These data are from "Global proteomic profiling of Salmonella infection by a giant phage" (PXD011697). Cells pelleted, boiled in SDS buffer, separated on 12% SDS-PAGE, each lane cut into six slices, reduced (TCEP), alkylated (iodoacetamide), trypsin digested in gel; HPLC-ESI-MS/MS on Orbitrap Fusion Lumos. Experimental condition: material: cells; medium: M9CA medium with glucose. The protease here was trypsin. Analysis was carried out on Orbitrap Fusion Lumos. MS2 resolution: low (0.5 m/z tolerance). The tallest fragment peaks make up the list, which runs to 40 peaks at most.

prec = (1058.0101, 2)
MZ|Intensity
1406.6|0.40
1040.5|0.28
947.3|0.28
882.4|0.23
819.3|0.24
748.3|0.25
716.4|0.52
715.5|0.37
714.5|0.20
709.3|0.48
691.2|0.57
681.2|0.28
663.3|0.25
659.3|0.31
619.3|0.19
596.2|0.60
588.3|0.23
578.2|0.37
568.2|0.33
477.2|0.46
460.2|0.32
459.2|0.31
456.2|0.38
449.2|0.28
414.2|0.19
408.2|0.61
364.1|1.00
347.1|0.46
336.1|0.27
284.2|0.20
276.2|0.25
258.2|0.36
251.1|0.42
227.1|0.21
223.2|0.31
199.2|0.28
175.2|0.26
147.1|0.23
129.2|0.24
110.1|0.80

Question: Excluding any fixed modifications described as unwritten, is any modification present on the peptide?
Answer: Modifications to report: none.

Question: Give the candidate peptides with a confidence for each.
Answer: MTPEHLPTEQYEAQLAEK
How sure: 99%

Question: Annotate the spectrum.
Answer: 110.1: imm. H, 147.1: y1, 276.2: y2, 347.1: y3, 459.2: b4, 460.2: y4, 568.2: a5, 578.2: b5-H2O, 588.3: y5, 596.2: b5, 659.3: y6, 681.2: a6, 691.2: b6-H2O, 709.3: b6, 1406.6: y12

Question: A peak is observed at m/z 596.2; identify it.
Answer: The signal at m/z 596.2 corresponds to b5, namely the first 5 residues (MTPEH), charge 1+.

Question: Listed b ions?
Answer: b4, b5 and b6.

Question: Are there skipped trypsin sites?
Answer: None were missed.

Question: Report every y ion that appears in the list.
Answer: y1, y2, y3, y4, y5, y6 and y12.